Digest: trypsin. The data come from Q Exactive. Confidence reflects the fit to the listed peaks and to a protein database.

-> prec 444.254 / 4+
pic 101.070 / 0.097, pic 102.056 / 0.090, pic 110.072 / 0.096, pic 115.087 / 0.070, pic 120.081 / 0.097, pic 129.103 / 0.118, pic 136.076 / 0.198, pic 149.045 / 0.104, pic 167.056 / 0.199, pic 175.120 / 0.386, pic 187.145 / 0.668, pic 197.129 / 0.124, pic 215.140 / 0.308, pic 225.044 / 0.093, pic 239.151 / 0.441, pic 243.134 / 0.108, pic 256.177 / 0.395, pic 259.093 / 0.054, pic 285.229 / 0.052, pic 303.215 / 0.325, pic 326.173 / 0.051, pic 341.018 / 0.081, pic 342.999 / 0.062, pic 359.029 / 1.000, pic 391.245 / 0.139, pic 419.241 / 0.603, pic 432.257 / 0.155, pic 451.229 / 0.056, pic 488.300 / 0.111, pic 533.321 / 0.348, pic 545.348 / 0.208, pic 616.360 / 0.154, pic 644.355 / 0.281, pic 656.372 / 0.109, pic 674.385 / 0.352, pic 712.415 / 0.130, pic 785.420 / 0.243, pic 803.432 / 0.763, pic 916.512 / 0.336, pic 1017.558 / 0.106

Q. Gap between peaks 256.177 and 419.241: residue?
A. For a gap of 163.064, the match is tyrosine (Y), with residue mass 163.063.

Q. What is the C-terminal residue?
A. The residue is arginine (R).

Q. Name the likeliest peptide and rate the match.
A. VRYPQLTLEELEKR (confidence 0.99)

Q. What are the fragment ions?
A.
  101.070 imm. Q
  102.056 imm. E
  136.076 imm. Y
  175.120 y1
  187.145 int(LT-28)
  197.129 int(LT-18)
  215.140 int(LT)
  239.151 b2-17
  243.134 int(LE)
  256.177 b2
  259.093 int(EE)
  303.215 y2
  391.245 a3
  419.241 b3
  432.257 y3
  616.360 a5
  644.355 b5
  656.372 y5-18
  674.385 y5
  785.420 y6-18
  803.432 y6
  916.512 y7
  1017.558 y8

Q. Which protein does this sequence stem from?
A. Carbamoyltransferase YgeW (HMPREF9195_00459, A0AA87TH88, Treponema medium), residues 378 to 391.